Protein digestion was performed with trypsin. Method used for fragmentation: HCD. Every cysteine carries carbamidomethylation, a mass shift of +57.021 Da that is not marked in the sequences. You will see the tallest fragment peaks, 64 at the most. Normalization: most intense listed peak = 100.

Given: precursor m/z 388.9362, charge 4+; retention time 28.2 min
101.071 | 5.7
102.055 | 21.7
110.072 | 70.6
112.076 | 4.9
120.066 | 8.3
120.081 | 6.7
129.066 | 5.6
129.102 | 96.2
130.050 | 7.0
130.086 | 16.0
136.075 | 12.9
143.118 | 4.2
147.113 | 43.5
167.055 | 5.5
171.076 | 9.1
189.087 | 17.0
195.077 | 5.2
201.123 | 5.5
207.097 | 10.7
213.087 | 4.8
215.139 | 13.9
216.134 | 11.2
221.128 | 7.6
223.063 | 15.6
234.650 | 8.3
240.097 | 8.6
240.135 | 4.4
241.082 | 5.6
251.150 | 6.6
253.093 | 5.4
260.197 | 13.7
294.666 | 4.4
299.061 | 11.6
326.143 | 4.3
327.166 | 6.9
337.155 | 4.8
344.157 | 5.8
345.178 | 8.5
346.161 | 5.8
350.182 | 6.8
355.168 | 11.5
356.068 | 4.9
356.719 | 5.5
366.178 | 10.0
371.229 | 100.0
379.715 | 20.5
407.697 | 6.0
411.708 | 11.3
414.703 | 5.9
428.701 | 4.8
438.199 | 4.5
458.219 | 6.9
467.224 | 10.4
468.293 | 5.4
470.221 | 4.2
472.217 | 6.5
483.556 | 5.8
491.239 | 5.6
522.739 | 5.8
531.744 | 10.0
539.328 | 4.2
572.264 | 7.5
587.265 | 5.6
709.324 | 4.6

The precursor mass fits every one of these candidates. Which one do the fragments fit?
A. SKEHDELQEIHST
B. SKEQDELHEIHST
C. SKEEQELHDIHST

Answer C: SKEEQELHDIHST. Series b and y, matched ions: 5 for A, 5 for B and 10 for C.

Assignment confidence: secure, 99%
Peaks accounted for: 101.071: Q immonium, 102.055: y(1)-H2O, 110.072: H immonium, 120.066: y(1), 189.087: y(2)-H2O, 207.097: y(2), 216.134: b(2), 326.143: y(3)-H2O, 327.166: b(3)-H2O, 344.157: y(3), 345.178: b(3), 346.161: y(6)-H2O++, 355.168: y(6)++, 366.178: int LHD, 411.708: y(7)++, 467.224: y(8)-H2O++, 491.239: b(8)++, 531.744: y(9)-NH3++, 572.264: y(5), 709.324: y(6)